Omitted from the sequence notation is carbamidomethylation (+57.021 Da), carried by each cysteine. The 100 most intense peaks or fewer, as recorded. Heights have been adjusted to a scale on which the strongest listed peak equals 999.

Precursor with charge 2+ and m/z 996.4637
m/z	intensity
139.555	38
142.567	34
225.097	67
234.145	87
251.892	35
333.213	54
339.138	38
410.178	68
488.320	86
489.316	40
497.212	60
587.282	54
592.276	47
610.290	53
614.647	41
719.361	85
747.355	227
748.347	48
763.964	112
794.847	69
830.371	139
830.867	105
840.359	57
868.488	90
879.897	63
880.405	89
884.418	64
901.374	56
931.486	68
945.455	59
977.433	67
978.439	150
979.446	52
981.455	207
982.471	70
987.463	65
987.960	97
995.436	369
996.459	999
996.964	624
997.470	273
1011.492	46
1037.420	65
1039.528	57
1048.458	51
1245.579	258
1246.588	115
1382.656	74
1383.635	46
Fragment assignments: 225.097: b2; 234.145: y2; 333.213: y3; 339.138: b3; 410.178: b4; 497.212: b5; 592.276: b6-H2O; 610.290: b6; 719.361: a7; 747.355: b7; 748.347: b7 iso1; 794.847: b14^2; 830.371: b15^2; 830.867: b15^2 iso1; 879.897: b16^2; 880.405: b16^2 iso1; 884.418: y16^2; 945.455: b9; 987.463: precursor-H2O^2; 987.960: precursor-NH3^2; 996.459: precursor^2; 996.964: precursor^2 iso1; 997.470: precursor^2 iso2; 1245.579: y11; 1246.588: y11 iso1; 1382.656: y12
Best hit: SHNASLHPTPEQCEAVSK
Certainty: 0.99
Other contenders: -
Mods: only the fixed ones
Chemical formula: C82H130N26O30S
Precursor mass error: -1.9 ppm
Backbone bonds with an ion: 10 of 17
Source protein: E3 ubiquitin-protein ligase RNF213 (RNF213, Q63HN8)
Protein positions: 4385-4402
Taxon: Homo sapiens
Observed mass: 1990.913 Da

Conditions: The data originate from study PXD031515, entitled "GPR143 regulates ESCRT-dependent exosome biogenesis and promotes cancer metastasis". The origin of the sample is Homo sapiens. Exosome lysates or anti-FLAG immunoprecipitates separated by SDS-PAGE, Coomassie-stained, gel slices in-gel trypsin digested; nano C18 reverse-phase 120 min gradient on Q Exactive Plus, top-15 HCD data-dependent acquisition.